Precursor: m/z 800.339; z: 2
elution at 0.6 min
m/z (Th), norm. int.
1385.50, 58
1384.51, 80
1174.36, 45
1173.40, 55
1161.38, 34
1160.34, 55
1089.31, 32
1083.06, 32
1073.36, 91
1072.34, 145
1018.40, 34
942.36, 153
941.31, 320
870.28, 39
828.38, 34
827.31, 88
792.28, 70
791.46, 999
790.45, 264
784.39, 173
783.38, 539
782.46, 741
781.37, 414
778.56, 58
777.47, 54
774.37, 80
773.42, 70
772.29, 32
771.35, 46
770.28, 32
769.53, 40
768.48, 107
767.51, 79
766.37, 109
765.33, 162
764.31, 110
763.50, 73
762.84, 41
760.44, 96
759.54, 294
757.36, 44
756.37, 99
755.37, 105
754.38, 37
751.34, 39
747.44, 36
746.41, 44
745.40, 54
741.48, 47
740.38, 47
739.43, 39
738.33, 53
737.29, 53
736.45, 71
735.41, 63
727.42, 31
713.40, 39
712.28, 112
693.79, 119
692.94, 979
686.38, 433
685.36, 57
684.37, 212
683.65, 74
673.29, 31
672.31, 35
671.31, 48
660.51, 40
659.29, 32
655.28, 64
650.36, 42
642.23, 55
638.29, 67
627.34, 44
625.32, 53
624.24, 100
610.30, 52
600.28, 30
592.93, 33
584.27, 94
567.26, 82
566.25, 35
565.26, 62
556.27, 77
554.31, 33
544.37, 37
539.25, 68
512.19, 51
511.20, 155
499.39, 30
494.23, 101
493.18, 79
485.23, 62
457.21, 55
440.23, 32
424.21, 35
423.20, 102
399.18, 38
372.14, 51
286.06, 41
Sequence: QSPNTMNDM[+15.9949]AAFEK
How sure: 99%
Next best: nothing close
PTMs: oxidation on M9; Chemical formula: C65H102N18O25S2; Calculated monoisotopic mass: 1598.6705 Da; Matched intensity: 38%; Cleavages seen: 9 of 13; Measured neutral mass: 1598.663 Da; Residues whose order the peaks leave open: Q1-S2, P3-N4, F12-K14
Fragment ions: 423.20 is y3, 494.23 is y4, 565.26 is y5, 712.28 is y6, 827.31 is y7, 941.31 is y8, 1072.34 is y9, 1173.40 is y10, 1384.51 is y12, 692.94 is y12++, 659.29 is b6, 773.42 is b7, 511.20 is b5-NH3, 642.23 is b6-NH3, 755.37 is b7-H2O, 870.28 is b8-H2O, 1018.40 is b9-NH3, 1089.31 is b10-NH3, 1160.34 is b11-NH3, 399.18 is a4, 791.46 is prec-H2O++, 424.21 is y3 isotope, 512.19 is b5-NH3 isotope, 713.40 is y6 isotope, 828.38 is y7 isotope, 942.36 is y8 isotope, 1073.36 is y9 isotope, 1161.38 is b11-NH3 isotope, 1174.36 is y10 isotope, 1385.50 is y12 isotope

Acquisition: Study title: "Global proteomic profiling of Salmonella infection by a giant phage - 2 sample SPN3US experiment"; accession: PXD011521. Proteolytic enzyme: trypsin. The data come from LTQ Orbitrap Velos. Low-resolution MS/MS; allow 0.5 m/z on fragment masses.